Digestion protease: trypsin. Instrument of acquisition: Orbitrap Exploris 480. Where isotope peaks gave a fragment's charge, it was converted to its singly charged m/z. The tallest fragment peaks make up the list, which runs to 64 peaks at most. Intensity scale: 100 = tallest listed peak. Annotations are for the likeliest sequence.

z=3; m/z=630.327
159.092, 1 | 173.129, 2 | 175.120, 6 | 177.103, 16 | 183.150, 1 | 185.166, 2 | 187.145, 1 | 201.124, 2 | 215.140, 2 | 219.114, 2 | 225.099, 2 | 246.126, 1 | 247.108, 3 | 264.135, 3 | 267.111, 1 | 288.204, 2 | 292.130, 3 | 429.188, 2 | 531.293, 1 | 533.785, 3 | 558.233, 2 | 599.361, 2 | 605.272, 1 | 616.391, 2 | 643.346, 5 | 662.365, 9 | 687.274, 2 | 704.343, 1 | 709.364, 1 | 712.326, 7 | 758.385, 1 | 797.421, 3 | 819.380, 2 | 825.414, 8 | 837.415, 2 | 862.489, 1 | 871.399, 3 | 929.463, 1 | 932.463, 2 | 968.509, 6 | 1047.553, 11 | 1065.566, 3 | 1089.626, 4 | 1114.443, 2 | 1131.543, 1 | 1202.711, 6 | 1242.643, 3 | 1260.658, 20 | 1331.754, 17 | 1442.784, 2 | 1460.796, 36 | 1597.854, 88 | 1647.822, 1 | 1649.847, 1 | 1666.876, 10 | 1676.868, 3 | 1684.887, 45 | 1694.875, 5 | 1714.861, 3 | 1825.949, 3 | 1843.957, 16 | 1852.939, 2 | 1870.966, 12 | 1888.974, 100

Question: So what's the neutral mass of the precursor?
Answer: 1887.959 Da, found by subtracting 1.00728 from the m/z and multiplying the difference by 3.

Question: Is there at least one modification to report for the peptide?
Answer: Yes. Mods: carbamidomethylation on the N-terminus.

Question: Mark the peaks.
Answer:
  175.120 y1 +R
  616.391 y5
  1089.626 y10
  1202.711 y11 +I
  1331.754 y12 +E
  1460.796 y13 +E
  1597.854 y14 +H
  1684.887 y15 +S
  292.130 b2 +(+57.02)-FS
  429.188 b3 +H
  558.233 b4 +E
  687.274 b5 +E
  871.399 b7 +IA
  1714.861 b15
  599.361 y5-NH3
  1442.784 y13-H2O
  1666.876 y15-H2O
  177.103 a1
  264.135 a2
  1888.974 precursor
  173.129 internal TV-CO
  201.124 internal TV
  225.099 internal SH
  267.111 internal HE

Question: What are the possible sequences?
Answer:
1. (+57.02)-FSHEEIAMATVTALRR (0.85)

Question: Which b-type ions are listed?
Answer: b2, b3, b4, b5, b7 and b15.

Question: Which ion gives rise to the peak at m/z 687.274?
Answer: The ion at m/z 687.274 is b5, corresponding to the first 5 residues (FSHEE), charge 1+.

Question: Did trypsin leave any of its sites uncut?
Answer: Total missed: 1 (after R15).